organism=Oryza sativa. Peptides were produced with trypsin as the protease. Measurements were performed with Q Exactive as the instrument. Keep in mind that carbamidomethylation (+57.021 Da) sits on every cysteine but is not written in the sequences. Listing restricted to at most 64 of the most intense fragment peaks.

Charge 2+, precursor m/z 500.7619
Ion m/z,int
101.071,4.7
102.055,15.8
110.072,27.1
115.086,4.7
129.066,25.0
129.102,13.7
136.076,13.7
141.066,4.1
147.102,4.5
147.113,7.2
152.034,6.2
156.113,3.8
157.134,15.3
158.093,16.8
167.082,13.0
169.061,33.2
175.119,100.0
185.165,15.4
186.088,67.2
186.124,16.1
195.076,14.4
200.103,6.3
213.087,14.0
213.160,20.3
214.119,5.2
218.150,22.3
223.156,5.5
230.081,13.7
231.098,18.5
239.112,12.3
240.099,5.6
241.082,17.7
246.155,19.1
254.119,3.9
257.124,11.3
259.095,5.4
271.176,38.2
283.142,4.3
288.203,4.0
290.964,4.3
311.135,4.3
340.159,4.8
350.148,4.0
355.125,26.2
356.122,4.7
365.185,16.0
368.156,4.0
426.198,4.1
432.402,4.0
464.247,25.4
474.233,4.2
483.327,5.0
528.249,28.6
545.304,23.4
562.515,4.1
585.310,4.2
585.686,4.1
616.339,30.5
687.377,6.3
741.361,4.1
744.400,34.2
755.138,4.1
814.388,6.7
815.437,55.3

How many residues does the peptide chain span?
11 residues.

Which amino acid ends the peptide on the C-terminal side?
Residue: arginine (R).

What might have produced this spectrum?
GQAGAAGLEAR
Estimated confidence: confident

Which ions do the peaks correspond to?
[(101.071, "imm. Q"), (102.055, "imm. E"), (129.066, "int AG"), (158.093, "a2"), (169.061, "b2-NH3"), (175.119, "y1"), (186.088, "b2"), (200.103, "int QA"), (239.112, "b3-H2O"), (240.099, "b3-NH3"), (246.155, "y2"), (257.124, "b3"), (368.156, "b5-NH3"), (545.304, "y5"), (616.339, "y6"), (687.377, "y7"), (744.400, "y8"), (815.437, "y9")]

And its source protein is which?
N-acyl-aliphatic-L-amino acid amidohydrolase (P0711H09.5, Q6Z8P2), residues 70 to 80.

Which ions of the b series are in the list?
b2 and b3.